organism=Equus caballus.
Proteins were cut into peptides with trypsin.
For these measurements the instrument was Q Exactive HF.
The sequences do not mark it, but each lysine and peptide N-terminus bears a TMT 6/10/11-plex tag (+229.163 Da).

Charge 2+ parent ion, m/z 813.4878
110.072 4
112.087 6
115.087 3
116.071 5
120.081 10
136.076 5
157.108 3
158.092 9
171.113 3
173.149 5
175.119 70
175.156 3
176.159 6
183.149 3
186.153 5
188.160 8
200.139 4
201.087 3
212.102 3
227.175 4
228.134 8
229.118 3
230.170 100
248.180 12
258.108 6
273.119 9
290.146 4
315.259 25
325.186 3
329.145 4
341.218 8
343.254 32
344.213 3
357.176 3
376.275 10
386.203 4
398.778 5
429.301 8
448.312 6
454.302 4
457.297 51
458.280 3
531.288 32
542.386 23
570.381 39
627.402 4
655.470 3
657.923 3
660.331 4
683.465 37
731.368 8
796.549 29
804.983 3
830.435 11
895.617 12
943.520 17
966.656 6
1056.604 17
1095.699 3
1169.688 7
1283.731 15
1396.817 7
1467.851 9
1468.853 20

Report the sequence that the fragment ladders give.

The neutral mass of the precursor (m/z 813.4878, 2+) is 1624.961 Da.

y series | from C-terminus | start H2O + H+ (19.018):
y1 175.119: +156.101 = R
y2 290.146: +115.027 = D
y 531.288: +241.142 = perhaps L/I + Q (order unknown)
y 660.331: +129.043 = E
y 731.368: +71.037 = A
y 830.435: +99.067 = V
y 943.520: +113.085 = L/I
y 1056.604: +113.084 = L/I
y 1169.688: +113.084 = L/I
y 1283.731: +114.043 = N
Step from the final y ion to the whole peptide (MH+): 342.24 = L/I with the terminal +229.16

b series, reading in from the N-terminus, initial value a proton (1.007):
b1 343.254: +342.247 = L/I with the terminal +229.16
b2 457.297: +114.043 = N
b3 570.381: +113.084 = L/I
b4 683.465: +113.084 = L/I
b5 796.549: +113.084 = L/I
b6 895.617: +99.068 = V
b7 966.656: +71.039 = A
b8 1095.699: +129.043 = E

These steps get as far as LNLLLVAE(241.142 Da)DR, leaving the gaps open. Each L may be isoleucine.

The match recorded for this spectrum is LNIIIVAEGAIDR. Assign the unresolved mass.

241.142 = GAI (calculated 241.143)
Whole peptide: calculated 1624.971 Da, measured 1624.961.

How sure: high, 99%
Peak labels: 112.087 = imm. R-17, 157.108 = y1-18, 158.092 = y1-17, 171.113 = int(VA), 175.119 = y1, 200.139 = int(NI-28), 201.087 = int(AE), 227.175 = int(II), 228.134 = int(NI), 229.118 = int(ID), 230.170 = cleaved tag, 258.108 = int(AEG), 273.119 = y2-17, 290.146 = y2, 315.259 = a1, 329.145 = int(AEGA), 341.218 = int(NII), 343.254 = b1, 357.176 = int(VAEG), 386.203 = y3-17, 429.301 = a2, 454.302 = int(NIII), 457.297 = b2, 531.288 = y5, 542.386 = a3, 570.381 = b3, 655.470 = a4, 660.331 = y6, 683.465 = b4, 731.368 = y7, 796.549 = b5, 804.983 = precursor-17^2, 830.435 = y8, 895.617 = b6, 943.520 = y9, 966.656 = b7, 1056.604 = y10, 1095.699 = b8, 1169.688 = y11, 1283.731 = y12